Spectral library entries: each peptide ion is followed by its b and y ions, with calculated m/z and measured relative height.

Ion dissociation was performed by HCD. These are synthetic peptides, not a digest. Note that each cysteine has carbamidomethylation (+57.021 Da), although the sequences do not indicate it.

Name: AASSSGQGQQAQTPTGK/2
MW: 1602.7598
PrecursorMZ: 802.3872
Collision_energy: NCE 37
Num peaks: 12
143.081 16 b2
147.113 6 y1
204.134 23 y2
230.114 7 b3
305.182 15 y3
402.235 100 y4
503.282 34 y5
631.341 11 y6
702.378 19 y7
830.437 10 y8
1015.517 19 y10
1200.597 4 y12

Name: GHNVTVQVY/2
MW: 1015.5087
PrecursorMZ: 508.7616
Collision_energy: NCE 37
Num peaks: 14
182.081 100 y1
195.088 41 b2
255.127 7 b5 2+
281.150 31 y2
304.661 4 b6 2+
309.131 66 b3
408.199 60 b4
409.208 9 y3
509.247 67 b5
608.315 56 b6
609.324 13 y5
708.393 10 y6
736.374 47 b7
835.442 3 b8

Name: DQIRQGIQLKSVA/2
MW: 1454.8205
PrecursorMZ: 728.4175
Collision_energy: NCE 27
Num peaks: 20
244.093 10 b2
276.155 2 y3
357.177 2 b3
404.250 20 y4
406.225 3 b7 2+
470.254 17 b8 2+
513.278 5 b4
517.334 7 y5
526.796 8 b9 2+
590.844 13 b10 2+
634.359 100 b11 2+
641.337 5 b5
645.393 4 y6
670.904 18 y12 2+
683.894 50 b12 2+
698.358 4 b6
811.442 29 b7
939.501 43 b8
1052.585 63 b9
1180.680 9 b10

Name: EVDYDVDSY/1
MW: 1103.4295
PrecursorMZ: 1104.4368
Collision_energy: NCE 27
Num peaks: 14
182.081 6 y1
229.118 26 b2
269.113 12 y2
344.145 61 b3
384.140 8 y3
483.209 4 y4
507.209 19 b4
598.235 4 y5
622.235 100 b5
721.304 31 b6
761.299 5 y6
836.331 13 b7
876.326 2 y7
923.363 6 b8

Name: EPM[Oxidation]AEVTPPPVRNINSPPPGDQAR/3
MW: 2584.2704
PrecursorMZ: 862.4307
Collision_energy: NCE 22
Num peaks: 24
370.688 1 y7 2+
374.215 2 y3
419.214 7 y8 2+
445.175 1 b4
462.730 1 y9 2+
519.752 1 y10 2+
574.218 2 b5
673.286 3 b6
711.366 3 y13 2+
740.369 2 y7
774.334 4 b7
809.426 2 y15 2+
831.419 1 b15 2+
837.421 7 y8
857.953 7 y16 2+
874.935 1 b16 2+
906.479 100 y17 2+
924.453 3 y9
957.003 54 y18 2+
1006.537 28 y19 2+
1038.496 4 y10
1071.059 8 y20 2+
1106.577 4 y21 2+
1180.095 1 y22 2+

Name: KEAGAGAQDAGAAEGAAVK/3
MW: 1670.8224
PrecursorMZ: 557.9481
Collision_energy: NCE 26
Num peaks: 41
147.113 6 y1
246.181 4 y2
257.635 1 b6 2+
258.145 1 b2
293.153 8 b7 2+
317.218 5 y3
323.182 8 y7 2+
329.182 4 b3
357.182 7 b8 2+
358.701 4 y8 2+
386.203 3 b4
387.211 4 y9 2+
388.255 2 y4
414.696 37 b9 2+
422.730 3 y10 2+
445.277 25 y5
450.215 12 b10 2+
457.241 11 b5
478.725 18 b11 2+
480.243 1 y11 2+
514.262 24 b6
544.273 2 y12 2+
549.762 4 b13 2+
574.320 37 y6
585.299 27 b7
614.284 1 b14 2+
642.794 2 b15 2+
645.357 73 y7
678.313 3 b16 2+
713.358 10 b8
713.831 2 b17 2+
716.394 23 y8
772.371 1 y18 2+
773.415 100 y9
828.385 34 b9
844.452 15 y10
899.422 13 b10
956.443 15 b11
959.479 21 y11
1027.480 6 b12
1098.517 2 b13

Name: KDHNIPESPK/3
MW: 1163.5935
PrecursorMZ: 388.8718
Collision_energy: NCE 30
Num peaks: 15
147.113 14 y1
191.098 3 b3 2+
244.166 47 y2
248.119 23 b4 2+
279.150 29 y5 2+
304.661 6 b5 2+
331.198 42 y3
381.188 17 b3
460.240 9 y4
461.243 3 y8 2+
495.231 26 b4
557.293 100 y5
608.315 6 b5
670.377 2 y6
784.420 1 y7

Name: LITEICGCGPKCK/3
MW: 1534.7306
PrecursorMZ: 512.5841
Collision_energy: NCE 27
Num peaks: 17
147.113 2 y1
227.175 12 b2
307.143 3 y2
328.223 1 b3
403.686 1 y7 2+
435.238 1 y3
457.266 1 b4
483.701 6 y8 2+
532.291 2 y4
540.243 20 y9 2+
589.313 2 y5
604.765 10 y10 2+
655.289 100 y11 2+
711.831 8 y12 2+
806.365 6 y7
966.395 7 y8
1079.479 3 y9

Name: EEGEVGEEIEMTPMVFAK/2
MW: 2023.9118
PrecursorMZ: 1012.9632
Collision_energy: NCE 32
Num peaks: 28
147.113 10 y1
218.150 15 y2
259.092 24 b2
316.114 41 b3
365.218 49 y3
445.157 33 b4
464.287 18 y4
544.225 9 b5
595.327 3 y5
601.246 7 b6
648.322 1 y11 2+
692.380 100 y6
730.289 5 b7
793.428 29 y7
859.332 5 b8
924.468 22 y8
972.416 3 b9
1053.511 35 y9
1101.458 1 b10
1166.595 22 y10
1232.499 1 b11
1295.637 16 y11
1333.546 1 b12
1424.680 5 y12
1481.701 29 y13
1580.770 8 y14
1709.812 1 y15
1766.834 1 y16

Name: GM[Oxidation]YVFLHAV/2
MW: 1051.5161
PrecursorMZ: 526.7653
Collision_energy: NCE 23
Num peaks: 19
118.086 1 y1
189.123 4 y2
205.064 94 b2
293.671 1 y5 2+
326.182 31 y3
368.127 48 b3
424.737 5 y7 2+
432.707 3 b7 2+
439.266 19 y4
467.196 18 b4
468.226 5 b8 2+
498.255 10 y8 2+
586.335 75 y5
614.264 4 b5
685.403 47 y6
727.348 3 b6
848.466 100 y7
864.407 2 b7
935.444 1 b8